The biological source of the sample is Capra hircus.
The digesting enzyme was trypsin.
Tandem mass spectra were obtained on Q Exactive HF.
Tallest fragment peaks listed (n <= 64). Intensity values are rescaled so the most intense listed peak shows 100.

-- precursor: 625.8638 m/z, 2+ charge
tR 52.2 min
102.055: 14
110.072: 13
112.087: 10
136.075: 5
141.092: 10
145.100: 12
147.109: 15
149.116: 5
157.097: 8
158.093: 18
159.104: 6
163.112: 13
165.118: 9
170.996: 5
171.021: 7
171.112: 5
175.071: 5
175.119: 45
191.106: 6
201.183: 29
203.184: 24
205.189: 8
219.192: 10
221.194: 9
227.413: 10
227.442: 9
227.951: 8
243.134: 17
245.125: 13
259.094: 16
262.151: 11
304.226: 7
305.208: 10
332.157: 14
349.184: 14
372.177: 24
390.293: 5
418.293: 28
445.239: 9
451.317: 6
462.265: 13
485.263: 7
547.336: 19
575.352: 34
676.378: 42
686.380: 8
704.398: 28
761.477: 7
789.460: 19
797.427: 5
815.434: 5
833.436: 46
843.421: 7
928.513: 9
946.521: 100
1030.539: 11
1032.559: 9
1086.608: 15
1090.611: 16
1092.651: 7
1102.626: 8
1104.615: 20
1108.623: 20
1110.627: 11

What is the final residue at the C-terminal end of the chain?
R = arginine.

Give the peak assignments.
175.119	y1
262.151	y2
349.184	y3
462.265	y4
575.352	y5
704.398	y6
833.436	y7
418.293	b1
547.336	b2
676.378	b3
789.460	b4
158.093	y1-NH3
245.125	y2-NH3
332.157	y3-NH3
445.239	y4-NH3
686.380	y6-H2O
815.434	y7-H2O
372.177	int EEL
485.263	int EELL
102.055	Imm-E
112.087	Imm-R-NH3

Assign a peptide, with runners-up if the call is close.
[iTRAQ8plex]-LEELLSSR
Confidence: 99%

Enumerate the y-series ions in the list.
y1, y2, y3, y4, y5, y6 and y7.

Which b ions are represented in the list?
b1, b2, b3 and b4.

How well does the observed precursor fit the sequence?
The theoretical value, m/z 625.8665, yields a relative error of -4.3 ppm.

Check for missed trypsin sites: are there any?
Missed sites: 0.